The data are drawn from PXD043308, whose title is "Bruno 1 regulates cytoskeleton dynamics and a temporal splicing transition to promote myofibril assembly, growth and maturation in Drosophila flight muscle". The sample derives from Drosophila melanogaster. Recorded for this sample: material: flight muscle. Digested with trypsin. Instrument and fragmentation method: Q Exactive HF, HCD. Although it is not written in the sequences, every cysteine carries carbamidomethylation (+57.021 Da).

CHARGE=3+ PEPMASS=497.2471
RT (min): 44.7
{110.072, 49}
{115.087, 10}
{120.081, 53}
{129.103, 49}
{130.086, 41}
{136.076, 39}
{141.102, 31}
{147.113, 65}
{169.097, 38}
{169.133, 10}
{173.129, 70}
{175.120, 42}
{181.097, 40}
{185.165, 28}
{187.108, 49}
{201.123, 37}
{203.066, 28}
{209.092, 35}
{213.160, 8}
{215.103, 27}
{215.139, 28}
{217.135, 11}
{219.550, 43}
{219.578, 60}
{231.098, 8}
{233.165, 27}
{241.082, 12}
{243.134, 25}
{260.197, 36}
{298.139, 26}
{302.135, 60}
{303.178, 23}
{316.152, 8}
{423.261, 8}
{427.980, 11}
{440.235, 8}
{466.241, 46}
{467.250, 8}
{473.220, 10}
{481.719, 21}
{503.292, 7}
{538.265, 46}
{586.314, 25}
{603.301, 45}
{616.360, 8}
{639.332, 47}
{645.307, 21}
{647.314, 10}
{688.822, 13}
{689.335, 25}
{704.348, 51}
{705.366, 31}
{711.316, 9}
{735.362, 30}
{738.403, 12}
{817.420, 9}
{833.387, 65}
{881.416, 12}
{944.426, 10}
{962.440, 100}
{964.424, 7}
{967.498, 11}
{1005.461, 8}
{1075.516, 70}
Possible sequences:
- ISDVLEETHYQR - near certain, 99%
PTMs: none; Chemical formula: C64H100N18O23; Theoretical neutral mass: 1488.7209 Da; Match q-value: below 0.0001; Organism: Drosophila melanogaster; Residues whose order the peaks leave open: none
Ions assigned:
962.440 → y7
1075.516 → y8
173.129 → a2
833.387 → y6
302.135 → internal SDV
704.348 → y5
187.108 → internal DV-CO
110.072 → immonium H
639.332 → b6-H2O
466.241 → y3
538.265 → y8++
603.301 → y4
175.120 → y1
136.076 → immonium Y
201.123 → b2
215.139 → internal LE-CO
185.165 → internal VL-CO
203.066 → internal SD
215.103 → internal DV
298.139 → b3-H2O
243.134 → internal LE
303.178 → y2
481.719 → y7++
645.307 → y10++
688.822 → y11++
944.426 → y7-H2O
231.098 → internal ET
213.160 → internal VL
316.152 → b3